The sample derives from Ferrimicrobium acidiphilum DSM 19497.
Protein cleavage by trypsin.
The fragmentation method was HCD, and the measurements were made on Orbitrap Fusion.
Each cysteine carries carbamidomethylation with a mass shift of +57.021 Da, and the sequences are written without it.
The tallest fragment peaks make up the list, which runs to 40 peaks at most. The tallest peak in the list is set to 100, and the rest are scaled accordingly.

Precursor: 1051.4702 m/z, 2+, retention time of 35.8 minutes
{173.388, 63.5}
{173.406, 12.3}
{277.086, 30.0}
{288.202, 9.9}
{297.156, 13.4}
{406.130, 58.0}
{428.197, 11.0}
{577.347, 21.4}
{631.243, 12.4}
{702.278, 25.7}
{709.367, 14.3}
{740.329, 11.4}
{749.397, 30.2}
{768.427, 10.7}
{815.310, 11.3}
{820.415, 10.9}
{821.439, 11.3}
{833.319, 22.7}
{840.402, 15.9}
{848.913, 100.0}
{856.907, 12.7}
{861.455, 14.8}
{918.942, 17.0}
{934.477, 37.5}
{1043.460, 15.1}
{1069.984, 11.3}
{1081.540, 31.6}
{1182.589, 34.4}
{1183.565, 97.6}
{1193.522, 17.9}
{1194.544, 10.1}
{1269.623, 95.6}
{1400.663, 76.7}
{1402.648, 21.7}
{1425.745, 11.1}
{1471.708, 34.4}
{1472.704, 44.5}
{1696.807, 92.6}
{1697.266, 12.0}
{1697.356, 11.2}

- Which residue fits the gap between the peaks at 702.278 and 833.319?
  The spacing of 131.041 matches methionine (M), whose residue mass is 131.040.

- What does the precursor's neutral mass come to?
  Mass (neutral) 2100.926 Da, computed as (m/z − 1.00728) × 2.

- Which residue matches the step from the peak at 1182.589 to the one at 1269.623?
  Here the gap is 87.034, a match for serine (S) with its residue mass of 87.032.

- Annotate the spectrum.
  288.202 (y(2) +LR); 577.347 (y(5) +AAF); 749.397 (y(7) +GD); 934.477 (y(9) +NA); 1081.540 (y(10) +F); 1182.589 (y(11) +T); 1269.623 (y(12) +S); 1400.663 (y(13) +M); 1471.708 (y(14) +A); 1696.807 (y(16) +PQ); 848.913 (y(16)(2+)); 277.086 (b(2) +M[Oxidation]E); 406.130 (b(3) +E); 631.243 (b(5) +PQ); 702.278 (b(6) +A); 833.319 (b(7) +M); 840.402 (y(16)-NH3(2+)); 815.310 (b(7)-H2O); 297.156 (int PQA); 428.197 (int PQAM); 1472.704 (y(14) iso1)

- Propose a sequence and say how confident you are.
  M[Oxidation]EEPQAMSTFNAGDAAFLR (prob. 99%)

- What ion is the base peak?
  Ion y(16)(2+) is the peak at m/z 848.913: the last 16 residues (PQAMSTFNAGDAAFLR), charge 2+.

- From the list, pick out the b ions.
  b2, b3, b5, b6 and b7.